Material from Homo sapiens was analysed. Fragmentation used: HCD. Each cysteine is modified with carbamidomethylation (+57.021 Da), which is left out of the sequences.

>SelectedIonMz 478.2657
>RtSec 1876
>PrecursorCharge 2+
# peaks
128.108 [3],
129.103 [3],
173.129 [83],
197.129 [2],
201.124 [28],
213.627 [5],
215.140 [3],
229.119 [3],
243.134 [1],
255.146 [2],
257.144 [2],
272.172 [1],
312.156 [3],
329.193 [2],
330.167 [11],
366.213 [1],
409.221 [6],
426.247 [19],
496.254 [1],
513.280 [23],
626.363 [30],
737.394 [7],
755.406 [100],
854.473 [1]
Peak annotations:
173.129: a2
201.124: b2
213.627: y4 2+
215.140: int. EI-CO
229.119: int. VE
243.134: int. EI
255.146: y2-NH3
257.144: y5 2+
272.172: y2
312.156: b3-H2O
329.193: y3
330.167: b3
409.221: y4-NH3
426.247: y4
496.254: y5-NH3
513.280: y5
626.363: y6
737.394: y7-H2O
755.406: y7
854.473: y8
Best candidate: TVEISPGPR
Confidence: near certain, 99%
Next best: n/a
Chemical formula: C41H70N12O14
Monoisotopic mass: 954.5134 Da
Error: +3.6 ppm
Matched intensity: 97%
Backbone bonds with an ion: 7 of 8
Order not fixed by the main ion series: P8-R9